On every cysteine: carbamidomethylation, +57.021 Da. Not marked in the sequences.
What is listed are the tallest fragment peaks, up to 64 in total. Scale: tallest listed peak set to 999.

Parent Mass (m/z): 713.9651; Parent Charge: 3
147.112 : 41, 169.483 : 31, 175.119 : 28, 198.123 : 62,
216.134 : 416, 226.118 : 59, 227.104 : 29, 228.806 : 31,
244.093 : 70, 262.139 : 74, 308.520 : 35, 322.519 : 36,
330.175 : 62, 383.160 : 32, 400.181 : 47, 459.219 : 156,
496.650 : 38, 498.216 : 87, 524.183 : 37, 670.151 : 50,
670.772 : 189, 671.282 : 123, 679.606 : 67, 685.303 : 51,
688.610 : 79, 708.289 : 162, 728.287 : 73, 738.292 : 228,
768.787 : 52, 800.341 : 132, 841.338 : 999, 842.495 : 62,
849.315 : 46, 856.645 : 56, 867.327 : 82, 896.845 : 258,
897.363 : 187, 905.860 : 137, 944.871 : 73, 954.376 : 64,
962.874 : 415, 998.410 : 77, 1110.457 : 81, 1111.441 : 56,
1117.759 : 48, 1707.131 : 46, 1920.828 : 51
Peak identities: 147.112 (y1), 262.139 (y2), 738.292 (y6), 867.327 (y7), 498.216 (y8^2), 1110.457 (y9), 670.772 (y11^2), 728.287 (y12^2), 841.338 (y14^2), 905.860 (y15^2), 962.874 (y16^2), 216.134 (b2), 330.175 (b3), 459.219 (b4), 685.303 (b6), 800.341 (b7), 849.315 (y7-18), 896.845 (y15-18^2), 954.376 (y16-17^2), 198.123 (b2-18), 708.289 (p-17^3), 227.104 (int(EP)), 244.093 (int(NE))
Potential peptides:
- SKNEPEDTEDKEGCQMDK (99%)
Formula: C83H134N24O38S2 | Theoretical neutral mass: 2138.8732 Da | Backbone bonds with an ion: 11 of 17 | Protein's organism: Homo sapiens | Neutral mass: 2138.873 Da | Order taken from the database: S1-K2, P5-E6, T8-E9, G13-M16

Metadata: Derived from Homo sapiens. Experimental condition: material: peripheral blood mononuclear cell nuclear extract; treatment: none (nuclear proteome); extract: nuclear extract, FASP digest; method: label-free, SAX fractionation; fraction: SAX pH 4. The digesting enzyme was trypsin. Fragmentation type: HCD.